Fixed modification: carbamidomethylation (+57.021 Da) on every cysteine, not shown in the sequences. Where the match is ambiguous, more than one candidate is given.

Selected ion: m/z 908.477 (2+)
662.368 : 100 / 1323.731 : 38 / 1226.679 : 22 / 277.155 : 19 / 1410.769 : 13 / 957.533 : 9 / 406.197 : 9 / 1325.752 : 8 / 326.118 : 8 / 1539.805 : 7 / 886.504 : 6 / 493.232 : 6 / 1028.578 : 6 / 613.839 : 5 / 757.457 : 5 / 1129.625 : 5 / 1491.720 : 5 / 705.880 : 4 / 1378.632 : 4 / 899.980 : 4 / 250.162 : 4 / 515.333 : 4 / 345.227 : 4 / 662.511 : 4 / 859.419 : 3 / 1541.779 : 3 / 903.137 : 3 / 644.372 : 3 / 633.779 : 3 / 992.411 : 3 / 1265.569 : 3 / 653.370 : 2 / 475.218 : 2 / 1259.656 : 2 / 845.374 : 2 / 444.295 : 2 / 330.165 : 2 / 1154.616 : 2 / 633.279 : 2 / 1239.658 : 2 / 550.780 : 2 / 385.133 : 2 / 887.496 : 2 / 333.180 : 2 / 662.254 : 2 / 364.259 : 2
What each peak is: 345.227 -> y_3 +LGR, 444.295 -> y_4 +V, 515.333 -> y_5 +A, 644.372 -> y_6 +E, 757.457 -> y_7 +L, 886.504 -> y_8 +E, 957.533 -> y_9 +A, 1028.578 -> y_10 +A, 1129.625 -> y_11 +T, 1226.679 -> y_12 +P, 613.839 -> y_12++, 1323.731 -> y_13 +P, 662.368 -> y_13++, 1410.769 -> y_14 +S, 705.880 -> y_14++, 1539.805 -> y_15 +E, 277.155 -> b_2 +YL, 406.197 -> b_3 +E, 493.232 -> b_4 +S, 859.419 -> b_8, 653.370 -> y_13-H2O++, 475.218 -> b_4-H2O, 899.980 -> prec-NH3++, 330.165 -> LES internal
Call: YLESPPTAAELEAVLGR (99%)
Bonds covered: 13 of 16; From protein: Arsenate reductase (MXAN_3126, Q1D7P4); Location: 31-47; Observed mass: 1814.939 Da

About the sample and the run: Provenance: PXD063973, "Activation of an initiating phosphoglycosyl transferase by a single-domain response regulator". The biological material was derived from Myxococcus xanthus DK 1622. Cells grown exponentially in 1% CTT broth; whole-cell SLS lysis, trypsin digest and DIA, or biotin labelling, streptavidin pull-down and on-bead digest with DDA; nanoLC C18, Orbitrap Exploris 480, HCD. Experimental condition: strain: DK1622 background; material: cells. Digestion enzyme: trypsin. Fragmentation was carried out by HCD, with Orbitrap Exploris 480 as the instrument.